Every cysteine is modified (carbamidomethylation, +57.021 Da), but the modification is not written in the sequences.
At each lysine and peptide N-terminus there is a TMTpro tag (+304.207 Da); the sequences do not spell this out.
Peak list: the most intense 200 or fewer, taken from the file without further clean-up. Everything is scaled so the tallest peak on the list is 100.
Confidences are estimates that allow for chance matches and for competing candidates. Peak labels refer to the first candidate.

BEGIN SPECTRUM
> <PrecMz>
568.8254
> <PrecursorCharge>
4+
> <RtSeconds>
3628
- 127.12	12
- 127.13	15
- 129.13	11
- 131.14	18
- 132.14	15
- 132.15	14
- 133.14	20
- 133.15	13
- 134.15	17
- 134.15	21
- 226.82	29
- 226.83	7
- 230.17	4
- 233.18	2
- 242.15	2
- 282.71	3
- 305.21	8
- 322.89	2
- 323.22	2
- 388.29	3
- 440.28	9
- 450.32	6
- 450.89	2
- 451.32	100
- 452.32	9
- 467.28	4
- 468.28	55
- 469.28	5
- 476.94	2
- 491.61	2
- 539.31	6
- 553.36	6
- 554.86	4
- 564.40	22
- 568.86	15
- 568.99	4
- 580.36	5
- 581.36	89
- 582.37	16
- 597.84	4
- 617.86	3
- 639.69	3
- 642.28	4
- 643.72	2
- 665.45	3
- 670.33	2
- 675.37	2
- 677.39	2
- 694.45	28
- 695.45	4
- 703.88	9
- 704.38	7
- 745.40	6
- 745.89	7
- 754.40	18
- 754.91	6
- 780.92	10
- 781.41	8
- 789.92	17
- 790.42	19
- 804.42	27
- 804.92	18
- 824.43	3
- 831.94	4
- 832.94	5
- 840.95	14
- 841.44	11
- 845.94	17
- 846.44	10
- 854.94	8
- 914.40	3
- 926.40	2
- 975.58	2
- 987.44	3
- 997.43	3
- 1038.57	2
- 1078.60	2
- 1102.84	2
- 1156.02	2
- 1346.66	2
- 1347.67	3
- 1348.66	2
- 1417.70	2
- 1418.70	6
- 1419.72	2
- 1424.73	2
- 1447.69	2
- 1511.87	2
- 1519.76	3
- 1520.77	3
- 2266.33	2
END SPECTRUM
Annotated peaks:
  451.32 y_1 +K
  564.40 y_2 +L
  282.71 y_2^2
  665.45 y_3 +T
  1078.60 y_7
  617.86 y_8^2 +R
  675.37 y_9^2 +D
  754.40 y_11^2 +GT
  789.92 y_12^2 +A
  468.28 b_1 +Y
  581.36 b_2 +I
  694.45 b_3 +I
  1038.57 b_7
  597.84 b_8^2 +R
  703.88 b_10^2 +PD
  804.42 b_12^2 +SN
  854.94 b_13^2 +T
  745.40 y_11-H2O^2
  745.89 y_11-NH3^2
  780.92 y_12-H2O^2
  845.94 b_13-H2O^2
  440.28 a_1
  553.36 a_2
  242.15 internal IAG
  305.21 whole tag
  127.12 reporter ion
  127.13 reporter ion
  129.13 reporter ion
  131.14 reporter ion
  132.14 reporter ion
  132.15 reporter ion
  133.14 reporter ion
  133.15 reporter ion
  134.15 reporter ion
  134.15 reporter ion
  452.32 y_1 13C
  469.28 b_1 13C
  582.37 b_2 13C
  695.45 b_3 13C
  704.38 b_10^2 13C
  754.91 y_11^2 13C
  781.41 y_12-H2O^2 13C
  790.42 y_12^2 13C
  804.92 b_12^2 13C
  846.44 b_13-H2O^2 13C
Matches:
#1 YIIAGTDRPDSNTLK (prob. 99%)
Modifications: only the fixed ones | Theoretical neutral mass: 2271.2720 Da | Explained intensity: 78% | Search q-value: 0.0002 | Protein: Putative flavoprotein (Bd1997, Q6MLL1) | Protein's organism: Bdellovibrio bacteriovorus | Precursor neutral mass: 2271.272 Da | Residues whose order the peaks leave open: G5-T6, P9-D10, S11-N12

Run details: The origin of the sample is Bdellovibrio bacteriovorus HD100. Sample conditions: strain: HD100 and K-12 MG1655; material: cell pellet; genotype: wild type; medium: Ca/HEPES buffer. For digestion, trypsin was used. Instrument: Orbitrap Fusion Lumos.